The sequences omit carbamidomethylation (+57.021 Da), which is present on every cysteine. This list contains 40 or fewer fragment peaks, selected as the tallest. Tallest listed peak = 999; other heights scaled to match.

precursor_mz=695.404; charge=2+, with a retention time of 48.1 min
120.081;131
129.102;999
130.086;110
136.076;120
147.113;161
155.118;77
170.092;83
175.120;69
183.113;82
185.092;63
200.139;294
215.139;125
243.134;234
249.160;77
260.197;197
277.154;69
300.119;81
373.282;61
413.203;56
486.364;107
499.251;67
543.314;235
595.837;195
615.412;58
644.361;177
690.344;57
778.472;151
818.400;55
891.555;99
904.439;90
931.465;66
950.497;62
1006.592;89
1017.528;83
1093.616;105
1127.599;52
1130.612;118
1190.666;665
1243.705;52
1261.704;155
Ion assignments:
| m/z | ion |
|---|---|
| 147.113 | y1 |
| 260.197 | y2 |
| 373.282 | y3 |
| 486.364 | y4 |
| 615.412 | y5 |
| 778.472 | y6 |
| 891.555 | y7 |
| 1006.592 | y8 |
| 1093.616 | y9 |
| 1190.666 | y10 |
| 595.837 | y10^2+ |
| 1261.704 | y11 |
| 200.139 | b2 |
| 499.251 | b5 |
| 904.439 | b8 |
| 1017.528 | b9 |
| 1130.612 | b10 |
| 1243.705 | b11 |
| 129.102 | y1-H2O |
| 130.086 | y1-NH3 |
| 183.113 | b2-NH3 |
| 185.092 | internal PS |
| 215.139 | internal Q(deam)I-CO |
| 243.134 | internal Q(deam)I |
| 249.160 | internal LY-CO |
| 277.154 | internal LY |
| 300.119 | internal PSD |
| 413.203 | internal PSDL |
| 136.076 | immonium Y |
Match: KAPSDLYQ(deam)IILK (99%)
Neutral mass: 1388.793 Da

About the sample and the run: The sample analysed here came from Homo sapiens. The enzyme used for digestion was trypsin. These are HCD spectra.